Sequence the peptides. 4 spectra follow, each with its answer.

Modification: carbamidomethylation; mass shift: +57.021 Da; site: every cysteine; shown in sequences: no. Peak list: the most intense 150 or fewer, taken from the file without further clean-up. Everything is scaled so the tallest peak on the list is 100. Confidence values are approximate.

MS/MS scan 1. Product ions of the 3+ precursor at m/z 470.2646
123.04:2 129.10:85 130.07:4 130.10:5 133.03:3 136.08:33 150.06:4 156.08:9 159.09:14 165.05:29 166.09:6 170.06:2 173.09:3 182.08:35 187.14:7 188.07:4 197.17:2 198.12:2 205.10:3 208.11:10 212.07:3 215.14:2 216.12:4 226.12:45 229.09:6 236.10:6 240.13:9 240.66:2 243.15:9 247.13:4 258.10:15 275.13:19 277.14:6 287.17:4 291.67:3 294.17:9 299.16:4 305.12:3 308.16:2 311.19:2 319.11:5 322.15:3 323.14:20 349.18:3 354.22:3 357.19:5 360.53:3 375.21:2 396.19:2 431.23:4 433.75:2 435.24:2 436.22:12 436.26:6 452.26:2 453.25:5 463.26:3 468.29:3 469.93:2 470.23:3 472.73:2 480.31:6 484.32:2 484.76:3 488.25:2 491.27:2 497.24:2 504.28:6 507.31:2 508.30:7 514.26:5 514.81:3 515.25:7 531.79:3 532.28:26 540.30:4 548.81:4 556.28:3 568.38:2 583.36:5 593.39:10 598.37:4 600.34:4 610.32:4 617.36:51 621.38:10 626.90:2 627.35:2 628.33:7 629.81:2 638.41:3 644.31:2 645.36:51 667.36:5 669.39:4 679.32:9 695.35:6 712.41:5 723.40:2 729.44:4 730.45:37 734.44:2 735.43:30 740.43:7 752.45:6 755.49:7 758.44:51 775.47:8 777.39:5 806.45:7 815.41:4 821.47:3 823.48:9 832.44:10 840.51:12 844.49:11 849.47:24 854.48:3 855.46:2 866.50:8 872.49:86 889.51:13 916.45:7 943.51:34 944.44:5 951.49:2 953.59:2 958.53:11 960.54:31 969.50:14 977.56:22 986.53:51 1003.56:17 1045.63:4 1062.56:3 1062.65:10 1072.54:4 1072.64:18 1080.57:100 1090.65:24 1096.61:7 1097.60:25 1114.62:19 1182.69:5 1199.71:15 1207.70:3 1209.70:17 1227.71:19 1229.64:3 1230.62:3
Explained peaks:
182.08	y1
275.13	b2
431.23	b3
216.12	b3++
532.28	b4
645.36	b5
758.44	b6
872.49	b7
986.53	b8
1114.62	b9
1227.71	b10
514.26	b4-H2O
515.25	b4-NH3
627.35	b5-H2O
628.33	b5-NH3
740.43	b6-H2O
854.48	b7-H2O
855.46	b7-NH3
969.50	b8-NH3
484.76	b8-H2O++
1096.61	b9-H2O
1097.60	b9-NH3
548.81	b9-H2O++
1209.70	b10-H2O
247.13	a2
504.28	a4
617.36	a5
730.45	a6
844.49	a7
958.53	a8
1199.71	a10
357.19	int. NNK
484.32	int. RTII
508.30	int. HRTI
136.08	imm Y
Putative peptide: HHRTIINNKIY (0.99)
Explained intensity: 40%; Backbone bonds with an ion: 9 of 10; Species: Caenorhabditis elegans

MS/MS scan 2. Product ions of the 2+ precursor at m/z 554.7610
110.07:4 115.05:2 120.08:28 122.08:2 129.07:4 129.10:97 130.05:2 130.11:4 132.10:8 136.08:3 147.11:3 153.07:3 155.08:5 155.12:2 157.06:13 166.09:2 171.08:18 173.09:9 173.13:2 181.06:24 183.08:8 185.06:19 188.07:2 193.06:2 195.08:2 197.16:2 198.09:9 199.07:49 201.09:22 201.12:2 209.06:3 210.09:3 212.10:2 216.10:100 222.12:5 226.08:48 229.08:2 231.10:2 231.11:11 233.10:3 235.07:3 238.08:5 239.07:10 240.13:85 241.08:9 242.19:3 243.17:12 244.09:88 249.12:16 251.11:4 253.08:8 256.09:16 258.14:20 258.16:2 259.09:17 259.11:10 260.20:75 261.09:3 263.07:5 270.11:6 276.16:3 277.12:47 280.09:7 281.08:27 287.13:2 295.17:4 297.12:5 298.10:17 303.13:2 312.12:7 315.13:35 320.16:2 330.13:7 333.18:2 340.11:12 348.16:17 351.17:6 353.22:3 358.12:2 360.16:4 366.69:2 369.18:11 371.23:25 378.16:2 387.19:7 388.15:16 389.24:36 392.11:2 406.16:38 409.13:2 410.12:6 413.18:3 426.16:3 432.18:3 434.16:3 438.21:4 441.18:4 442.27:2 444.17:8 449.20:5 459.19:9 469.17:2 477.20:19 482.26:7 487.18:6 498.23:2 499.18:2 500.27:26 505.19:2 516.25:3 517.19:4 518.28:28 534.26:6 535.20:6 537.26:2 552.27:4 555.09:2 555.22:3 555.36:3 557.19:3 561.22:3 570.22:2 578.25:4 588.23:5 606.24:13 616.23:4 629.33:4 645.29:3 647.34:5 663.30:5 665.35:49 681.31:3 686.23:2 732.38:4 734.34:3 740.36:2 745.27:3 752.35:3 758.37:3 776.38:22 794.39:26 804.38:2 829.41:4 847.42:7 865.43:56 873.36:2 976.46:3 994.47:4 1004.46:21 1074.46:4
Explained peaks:
132.10	y1
260.20	y2
389.24	y3
518.28	y4
665.35	y5
333.18	y5++
794.39	y6
865.43	y7
994.47	y8
244.09	b2
315.13	b3
444.17	b4
242.19	y2-H2O
243.17	y2-NH3
371.23	y3-H2O
500.27	y4-H2O
647.34	y5-H2O
776.38	y6-H2O
847.42	y7-H2O
976.46	y8-H2O
226.08	b2-H2O
297.12	b3-H2O
298.10	b3-NH3
426.16	b4-H2O
216.10	a2
287.13	a3
173.09	int. EA-CO
183.08	int. EA-H2O
201.09	int. EA
231.10	int. EE-CO
240.13	int. EK-H2O
241.08	int. EE-H2O
249.12	int. EF-CO
258.14	int. EK
259.09	int. EE
259.11	int. EF-H2O
277.12	int. EF
312.12	int. EAE-H2O
330.13	int. EAE
348.16	int. AEF
369.18	int. EEK-H2O
387.19	int. EEK
388.15	int. EFE-H2O
406.16	int. EFE
477.20	int. EAEF
534.26	int. FEEK
535.20	int. EFEE
120.08	imm F
Putative peptide: NEAEFEEKL (0.99)
Explained intensity: 63%; Backbone bonds with an ion: 8 of 8; Species: Caenorhabditis elegans

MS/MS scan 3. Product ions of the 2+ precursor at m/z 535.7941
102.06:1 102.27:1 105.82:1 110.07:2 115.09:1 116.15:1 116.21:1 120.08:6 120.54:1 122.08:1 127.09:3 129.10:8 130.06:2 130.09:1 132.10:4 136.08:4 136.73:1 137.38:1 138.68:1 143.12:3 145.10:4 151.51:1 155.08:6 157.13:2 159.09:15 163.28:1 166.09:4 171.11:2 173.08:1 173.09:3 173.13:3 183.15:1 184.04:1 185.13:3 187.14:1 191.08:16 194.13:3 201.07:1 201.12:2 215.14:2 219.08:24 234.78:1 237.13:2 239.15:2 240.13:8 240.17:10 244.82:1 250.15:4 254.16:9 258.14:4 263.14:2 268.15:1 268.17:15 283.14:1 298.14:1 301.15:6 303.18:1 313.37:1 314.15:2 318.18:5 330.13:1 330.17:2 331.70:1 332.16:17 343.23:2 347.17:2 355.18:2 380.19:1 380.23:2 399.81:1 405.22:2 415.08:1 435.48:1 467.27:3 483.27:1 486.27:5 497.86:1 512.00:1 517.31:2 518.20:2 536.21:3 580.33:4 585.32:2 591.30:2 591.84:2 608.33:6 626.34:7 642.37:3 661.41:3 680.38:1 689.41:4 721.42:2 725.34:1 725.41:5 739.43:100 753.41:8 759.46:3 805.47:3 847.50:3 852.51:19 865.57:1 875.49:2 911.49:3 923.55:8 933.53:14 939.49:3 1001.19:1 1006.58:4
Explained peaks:
132.10	y1
318.18	y2
486.27	y4
642.37	y5
739.43	y6
852.51	y7
923.55	y8
219.08	b2
332.16	b3
585.32	b5
753.41	b7
939.49	b8
155.08	b2-CH4SO
201.07	b2-H2O
268.17	b3-CH4SO
314.15	b3-H2O
689.41	b7-CH4SO
875.49	b8-CH4SO
191.08	a2
725.41	a7
911.49	a8
157.13	int. AL-CO
185.13	int. AL
254.16	int. PR
355.18	int. PAW
608.33	int. PRPAW
159.09	imm W
Putative peptide: M[Oxidation]ALPRPAWL (0.99)
Explained intensity: 60%; Backbone bonds with an ion: 7 of 8; Species: Caenorhabditis elegans

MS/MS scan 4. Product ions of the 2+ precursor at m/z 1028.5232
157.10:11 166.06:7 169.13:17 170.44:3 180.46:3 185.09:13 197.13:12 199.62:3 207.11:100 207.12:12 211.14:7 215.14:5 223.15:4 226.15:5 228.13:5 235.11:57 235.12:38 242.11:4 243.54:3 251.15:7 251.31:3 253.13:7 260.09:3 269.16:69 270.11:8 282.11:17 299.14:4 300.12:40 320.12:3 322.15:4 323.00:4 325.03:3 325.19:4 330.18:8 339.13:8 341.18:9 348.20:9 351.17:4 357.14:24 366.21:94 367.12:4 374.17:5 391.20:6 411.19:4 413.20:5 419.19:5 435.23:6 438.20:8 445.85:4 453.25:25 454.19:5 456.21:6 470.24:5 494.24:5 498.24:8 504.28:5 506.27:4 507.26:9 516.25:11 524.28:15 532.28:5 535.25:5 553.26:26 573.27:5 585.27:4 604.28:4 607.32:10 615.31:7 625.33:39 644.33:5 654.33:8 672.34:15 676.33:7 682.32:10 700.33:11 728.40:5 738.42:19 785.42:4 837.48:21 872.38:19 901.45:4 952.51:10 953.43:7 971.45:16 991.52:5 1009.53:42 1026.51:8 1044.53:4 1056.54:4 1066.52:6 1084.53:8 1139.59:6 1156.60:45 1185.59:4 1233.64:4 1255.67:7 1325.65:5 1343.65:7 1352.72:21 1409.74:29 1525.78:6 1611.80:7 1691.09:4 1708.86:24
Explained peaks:
269.16	y2
366.21	y3
453.25	y4
524.28	y5
625.33	y6
738.42	y7
837.48	y8
952.51	y9
1009.53	y10
1156.60	y11
1255.67	y12
1352.72	y13
1409.74	y14
1611.80	y16
1708.86	y17
235.11	b2
532.28	b5
251.15	y2-H2O
348.20	y3-H2O
435.23	y4-H2O
506.27	y5-H2O
607.32	y6-H2O
991.52	y10-H2O
330.18	b3-H2O
207.11	a2
504.28	a5
157.10	int. PS-CO
169.13	int. PV-CO
185.09	int. PS
197.13	int. PV
207.12	int. PH-CO
211.14	int. LP
215.14	int. IT
235.12	int. PH
260.09	int. SDG
270.11	int. DGP
282.11	int. PSD-H2O
300.12	int. PSD
320.12	int. FGD
322.15	int. SPH
357.14	int. PSDG
413.20	int. LPSD
419.19	int. VFGD
454.19	int. PSDGP
516.25	int. PVFGD
553.26	int. PSDGPV
615.31	int. PVFGDV
Putative peptide: SFLPSDGPVFGDVITASPHL (0.99)
Explained intensity: 74%; Backbone bonds with an ion: 17 of 19; Species: Caenorhabditis elegans

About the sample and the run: The biological material was derived from Caenorhabditis elegans. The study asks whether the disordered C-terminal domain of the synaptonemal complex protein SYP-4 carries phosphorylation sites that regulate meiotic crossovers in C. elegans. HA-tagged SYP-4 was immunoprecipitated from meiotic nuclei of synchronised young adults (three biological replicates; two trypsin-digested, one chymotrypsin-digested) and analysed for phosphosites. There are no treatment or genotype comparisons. Proteolysis: chymotrypsin.